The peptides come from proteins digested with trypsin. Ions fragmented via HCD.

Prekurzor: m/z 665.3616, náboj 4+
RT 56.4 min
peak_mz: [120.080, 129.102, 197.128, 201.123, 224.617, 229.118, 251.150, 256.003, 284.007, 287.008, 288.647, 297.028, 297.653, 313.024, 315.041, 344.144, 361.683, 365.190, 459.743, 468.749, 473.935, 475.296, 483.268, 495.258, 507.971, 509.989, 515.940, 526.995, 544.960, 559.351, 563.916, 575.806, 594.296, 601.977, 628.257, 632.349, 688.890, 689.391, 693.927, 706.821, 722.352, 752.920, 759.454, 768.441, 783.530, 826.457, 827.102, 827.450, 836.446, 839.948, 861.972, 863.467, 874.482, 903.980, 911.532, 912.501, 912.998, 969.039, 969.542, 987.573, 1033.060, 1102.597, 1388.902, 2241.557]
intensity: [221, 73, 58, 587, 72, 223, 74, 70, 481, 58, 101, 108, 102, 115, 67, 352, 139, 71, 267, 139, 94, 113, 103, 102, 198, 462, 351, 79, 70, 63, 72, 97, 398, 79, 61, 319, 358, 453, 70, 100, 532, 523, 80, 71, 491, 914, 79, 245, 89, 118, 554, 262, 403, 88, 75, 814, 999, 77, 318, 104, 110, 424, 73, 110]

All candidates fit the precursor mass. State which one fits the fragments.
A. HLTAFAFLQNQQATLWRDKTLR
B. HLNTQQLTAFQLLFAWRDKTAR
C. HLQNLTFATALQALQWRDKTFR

HLNTQQLTAFQLLFAWRDKTAR, listed as B. The matched b and y ions number 1 for A, 17 for B and 2 for C.

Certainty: very high, 99%
Assignments: 120.08 -> imm(F) | 224.62 -> b4-H2O++ | 251.15 -> b2 | 288.65 -> b5-H2O++ | 297.65 -> b5++ | 361.68 -> b6++ | 365.19 -> b3 | 459.74 -> b8-H2O++ | 468.75 -> b8++ | 475.30 -> y4 | 495.26 -> b9-H2O++ | 575.81 -> y9++ | 594.30 -> b5 | 632.35 -> y10++ | 688.89 -> y11++ | 689.39 -> y11++ isotope | 722.35 -> b6 | 752.92 -> y12++ | 826.46 -> y13++ | 861.97 -> y14++ | 903.98 -> y15-NH3++ | 912.50 -> y15++ | 913.00 -> y15++ isotope | 969.04 -> y16++ | 1033.06 -> y17++